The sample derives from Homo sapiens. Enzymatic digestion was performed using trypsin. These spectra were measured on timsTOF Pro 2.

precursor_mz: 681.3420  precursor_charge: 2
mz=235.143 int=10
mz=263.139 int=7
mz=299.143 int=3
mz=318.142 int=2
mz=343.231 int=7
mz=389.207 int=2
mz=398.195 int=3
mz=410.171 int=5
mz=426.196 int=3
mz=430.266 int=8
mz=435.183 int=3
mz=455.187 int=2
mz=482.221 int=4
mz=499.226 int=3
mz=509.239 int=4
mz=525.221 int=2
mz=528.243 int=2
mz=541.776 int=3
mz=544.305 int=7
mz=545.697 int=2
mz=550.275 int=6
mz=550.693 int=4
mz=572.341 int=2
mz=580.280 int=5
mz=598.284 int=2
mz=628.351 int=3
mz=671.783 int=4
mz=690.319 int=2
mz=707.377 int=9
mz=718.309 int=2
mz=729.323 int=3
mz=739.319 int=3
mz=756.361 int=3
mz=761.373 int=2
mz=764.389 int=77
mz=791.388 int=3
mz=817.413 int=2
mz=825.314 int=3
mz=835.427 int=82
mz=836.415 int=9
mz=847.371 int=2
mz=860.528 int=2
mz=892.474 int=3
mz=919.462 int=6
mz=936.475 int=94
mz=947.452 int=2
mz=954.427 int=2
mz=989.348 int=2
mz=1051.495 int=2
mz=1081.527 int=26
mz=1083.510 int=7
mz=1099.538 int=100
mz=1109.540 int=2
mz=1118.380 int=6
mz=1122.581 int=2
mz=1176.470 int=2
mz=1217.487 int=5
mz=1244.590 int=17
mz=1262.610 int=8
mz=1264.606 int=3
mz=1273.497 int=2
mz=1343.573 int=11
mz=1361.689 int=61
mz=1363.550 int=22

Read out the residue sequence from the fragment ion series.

Charge 2+ and m/z 681.3420 put the neutral mass of the precursor at 1360.669 Da.

With water plus a proton (19.018) as the starting point, the y ladder from the C-terminus reads:
y? 343.231: +324.213 = an open gap
y? 430.266: +87.035 = S
y? 544.305: +114.039 = N
y? 707.377: +163.072 = Y
y? 764.389: +57.012 = G
y? 835.427: +71.038 = A
y? 936.475: +101.048 = T
y? 1099.538: +163.063 = Y
y? 1262.610: +163.072 = Y
MH+ - last y ion: 99.07 = V

Beginning at a proton (1.007), read the b ions from the N-terminus:
b2 263.139: +262.132 = a gap (could be V + Y, in either order)
b3 426.196: +163.057 = Y
b5 598.284: +172.088 = a gap (could be A + T, in either order)

From these steps alone: VYYTAGYNS<324.213>.

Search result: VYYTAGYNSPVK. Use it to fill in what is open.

Gap 324.213 -> PVK (324.216)
Its calculated mass is 1360.666 Da, and the precursor gives 1360.669.

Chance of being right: 99%
Peak labels:
235.143  a2+
263.139  b2+
343.231  y3+
426.196  b3+
430.266  y4+
509.239  b4-H2O+
544.305  y5+
550.275  y10++
580.280  b5-H2O+
598.284  b5+
707.377  y6+
764.389  y7+
817.413  y8-H2O+
835.427  y8+
919.462  y9-NH3+
936.475  y9+
1081.527  y10-H2O+
1099.538  y10+
1244.590  y11-H2O+
1262.610  y11+